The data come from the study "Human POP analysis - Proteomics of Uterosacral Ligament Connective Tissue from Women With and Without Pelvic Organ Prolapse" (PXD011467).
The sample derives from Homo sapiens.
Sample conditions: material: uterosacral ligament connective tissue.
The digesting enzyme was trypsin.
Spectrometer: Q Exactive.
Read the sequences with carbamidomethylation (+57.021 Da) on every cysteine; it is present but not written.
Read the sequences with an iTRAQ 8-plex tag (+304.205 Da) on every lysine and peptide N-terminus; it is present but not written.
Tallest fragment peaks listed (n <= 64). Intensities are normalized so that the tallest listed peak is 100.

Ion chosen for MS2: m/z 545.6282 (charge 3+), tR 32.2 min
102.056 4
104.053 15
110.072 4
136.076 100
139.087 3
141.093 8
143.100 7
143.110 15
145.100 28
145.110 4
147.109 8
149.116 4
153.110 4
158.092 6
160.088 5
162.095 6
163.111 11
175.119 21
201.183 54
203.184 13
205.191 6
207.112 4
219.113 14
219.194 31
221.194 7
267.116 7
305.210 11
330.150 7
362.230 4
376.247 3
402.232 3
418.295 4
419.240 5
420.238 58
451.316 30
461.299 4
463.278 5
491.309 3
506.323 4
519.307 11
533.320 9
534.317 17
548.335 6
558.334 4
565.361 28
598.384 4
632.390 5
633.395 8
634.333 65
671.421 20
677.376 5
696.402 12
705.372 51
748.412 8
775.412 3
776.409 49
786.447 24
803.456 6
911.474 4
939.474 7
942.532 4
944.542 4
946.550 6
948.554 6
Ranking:
#1 DVDAAYMNK - 0.99
Mods: only the fixed ones; Formula: C57[13C]14H115N17[15N]2O22S; Monoisotopic mass: 1633.8595 Da; Mass error: +2.0 ppm; Explained intensity: 52%; Bond coverage: 8 of 8; Observed mass: 1633.863 Da; Order not fixed by the main ion series: none
Explained peaks: 104.053 is Imm-M, 136.076 is Imm-Y, 305.210 is cleaved tag, 420.238 is b1+, 451.316 is y1+, 491.309 is a2+, 519.307 is b2+, 548.335 is y2-NH3+, 565.361 is y2+, 634.333 is b3+, 677.376 is a4+, 696.402 is y3+, 705.372 is b4+, 748.412 is a5+, 776.409 is b5+, 911.474 is a6+, 939.474 is b6+